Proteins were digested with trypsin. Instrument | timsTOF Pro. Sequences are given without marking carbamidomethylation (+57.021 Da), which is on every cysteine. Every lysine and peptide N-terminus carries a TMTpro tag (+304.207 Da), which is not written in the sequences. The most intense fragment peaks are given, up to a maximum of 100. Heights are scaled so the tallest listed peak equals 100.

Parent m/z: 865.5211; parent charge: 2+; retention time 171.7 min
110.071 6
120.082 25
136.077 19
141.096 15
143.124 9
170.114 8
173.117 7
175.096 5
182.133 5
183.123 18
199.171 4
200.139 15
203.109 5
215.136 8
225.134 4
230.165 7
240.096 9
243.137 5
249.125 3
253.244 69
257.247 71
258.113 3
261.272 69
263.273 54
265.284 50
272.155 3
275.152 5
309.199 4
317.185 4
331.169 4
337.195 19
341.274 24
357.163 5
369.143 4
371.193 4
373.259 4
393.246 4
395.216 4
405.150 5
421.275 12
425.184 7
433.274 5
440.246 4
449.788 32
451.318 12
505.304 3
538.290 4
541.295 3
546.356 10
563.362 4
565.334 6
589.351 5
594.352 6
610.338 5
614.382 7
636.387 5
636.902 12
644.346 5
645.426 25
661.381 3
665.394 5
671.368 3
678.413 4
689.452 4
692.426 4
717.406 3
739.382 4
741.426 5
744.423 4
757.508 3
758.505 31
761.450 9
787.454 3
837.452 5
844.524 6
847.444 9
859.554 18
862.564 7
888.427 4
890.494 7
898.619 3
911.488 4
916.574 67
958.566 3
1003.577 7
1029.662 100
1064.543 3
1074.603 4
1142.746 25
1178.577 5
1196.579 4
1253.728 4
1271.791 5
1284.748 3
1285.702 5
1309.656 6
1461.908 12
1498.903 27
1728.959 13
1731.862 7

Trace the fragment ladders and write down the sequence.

Since the precursor at m/z 865.5211 has charge 2+, its neutral mass is 1729.028 Da.

b series read N-terminus first; origin at a proton (1.007):
b1 433.274: +432.267 = Q with the terminal +304.21
b2 546.356: +113.082 = L/I
b3 645.426: +99.070 = V
b4 758.505: +113.079 = L/I
b5 859.554: +101.049 = T
b6 916.574: +57.020 = G
b7 1029.662: +113.088 = L/I
b8 1142.746: +113.084 = L/I
b9 1271.791: +129.045 = E
b11 1498.903: +227.112 = possibly L/I + N, or Q + V
How far from the last b ion to MH+ minus water? 213.12 = possibly G + R, or N + V

Reading, N- to C-terminus: QLVLTGLLE<gap 227.112><gap 213.12> (unresolved stretches are given as masses). Mass does not tell L from I, so L stands for either.

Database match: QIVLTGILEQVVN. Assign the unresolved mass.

227.112 = QV (calculated 227.127)
213.12 = VN (calculated 213.111)
Whole peptide: calculated 1729.031 Da, measured 1729.028.

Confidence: 0.99
Fragment matches: 433.27 b1 | 546.36 b2 | 645.43 b3 | 758.51 b4 | 859.55 b5 | 916.57 b6 | 1029.66 b7 | 1142.75 b8 | 1271.79 b9 | 1498.90 b11 | 371.19 internal LEQ